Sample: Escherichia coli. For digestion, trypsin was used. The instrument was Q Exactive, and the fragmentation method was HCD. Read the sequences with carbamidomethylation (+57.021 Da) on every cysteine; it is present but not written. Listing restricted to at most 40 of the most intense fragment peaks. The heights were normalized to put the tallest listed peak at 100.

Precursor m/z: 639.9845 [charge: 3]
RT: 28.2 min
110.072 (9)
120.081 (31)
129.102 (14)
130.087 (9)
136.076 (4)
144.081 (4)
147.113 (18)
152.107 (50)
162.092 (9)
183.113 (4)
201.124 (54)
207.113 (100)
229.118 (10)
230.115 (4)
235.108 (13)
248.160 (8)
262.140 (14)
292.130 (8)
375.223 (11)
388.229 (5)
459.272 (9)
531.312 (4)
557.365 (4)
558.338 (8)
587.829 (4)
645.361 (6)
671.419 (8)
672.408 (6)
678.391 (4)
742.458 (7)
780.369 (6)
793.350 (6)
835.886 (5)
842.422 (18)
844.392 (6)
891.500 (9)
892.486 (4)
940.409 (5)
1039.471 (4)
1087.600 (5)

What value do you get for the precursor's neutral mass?
First m/z − 1.00728, then × 3: 1916.932 Da.

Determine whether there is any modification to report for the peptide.
Yes, modified as follows: crotonylation on K9.

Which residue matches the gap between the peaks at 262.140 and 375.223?
Taking the difference yields 113.083, in agreement with leucine or isoleucine (L/I), residue mass 113.084.

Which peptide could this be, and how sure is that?
* SFGAEDSHK(cr)FVNGVLDK	99%

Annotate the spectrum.
207.113 [a(2)], 201.124 [internal LD-28], 120.081 [imm F], 842.422 [y(15)(2+)], 147.113 [y(1)], 262.140 [y(2)], 129.102 [y(1)-18], 235.108 [b(2)], 375.223 [y(3)], 229.118 [internal LD], 110.072 [imm H], 130.087 [y(1)-17], 891.500 [y(8)], 292.130 [b(3)], 645.361 [y(6)], 531.312 [y(5)]